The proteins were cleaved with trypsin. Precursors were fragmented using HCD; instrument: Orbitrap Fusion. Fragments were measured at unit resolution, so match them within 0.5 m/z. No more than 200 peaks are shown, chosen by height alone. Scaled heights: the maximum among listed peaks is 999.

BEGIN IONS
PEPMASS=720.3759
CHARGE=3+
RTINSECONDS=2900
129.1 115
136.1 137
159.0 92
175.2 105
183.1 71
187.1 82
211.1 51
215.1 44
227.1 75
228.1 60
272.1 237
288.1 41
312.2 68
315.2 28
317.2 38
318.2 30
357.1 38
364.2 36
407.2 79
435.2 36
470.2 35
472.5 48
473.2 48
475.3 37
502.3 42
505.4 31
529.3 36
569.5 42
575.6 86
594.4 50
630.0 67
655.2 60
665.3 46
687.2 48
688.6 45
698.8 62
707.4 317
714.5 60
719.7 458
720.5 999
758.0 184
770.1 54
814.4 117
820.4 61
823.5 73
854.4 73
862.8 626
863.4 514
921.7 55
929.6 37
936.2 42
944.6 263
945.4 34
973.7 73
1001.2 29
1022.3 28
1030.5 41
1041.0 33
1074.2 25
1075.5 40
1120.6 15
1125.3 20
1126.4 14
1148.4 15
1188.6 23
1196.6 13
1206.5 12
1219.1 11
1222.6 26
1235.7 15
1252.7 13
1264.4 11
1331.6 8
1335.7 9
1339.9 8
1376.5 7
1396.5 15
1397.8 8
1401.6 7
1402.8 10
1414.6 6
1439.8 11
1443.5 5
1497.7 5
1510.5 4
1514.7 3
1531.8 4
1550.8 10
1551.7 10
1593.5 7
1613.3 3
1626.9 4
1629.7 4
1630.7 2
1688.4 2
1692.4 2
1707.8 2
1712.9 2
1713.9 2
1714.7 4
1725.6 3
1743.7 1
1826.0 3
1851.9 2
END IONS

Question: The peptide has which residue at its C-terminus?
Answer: R (arginine).

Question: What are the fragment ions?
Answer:
ion	m/z
y1	175.2
y5	575.6
y5^2+	288.1
y9	944.6
y11^2+	594.4
y13^2+	707.4
y14^2+	758.0
y15^2+	814.4
y16^2+	862.8
y18^2+	1001.2
b2	159.0
b3	272.1
b4	435.2
a4	407.2
Imm-Y	136.1

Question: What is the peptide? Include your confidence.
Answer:
1) SAIYPLTPEQDAAARASLER, almost certain

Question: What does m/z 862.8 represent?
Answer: The ion observed at m/z 862.8 is y16^2+. It represents the last 16 residues (PLTPEQDAAARASLER), charge 2+.

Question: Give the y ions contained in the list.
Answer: y1, y5, y9, y11, y13, y14, y15, y16 and y18.

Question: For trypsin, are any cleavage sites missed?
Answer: 1 missed: after R15.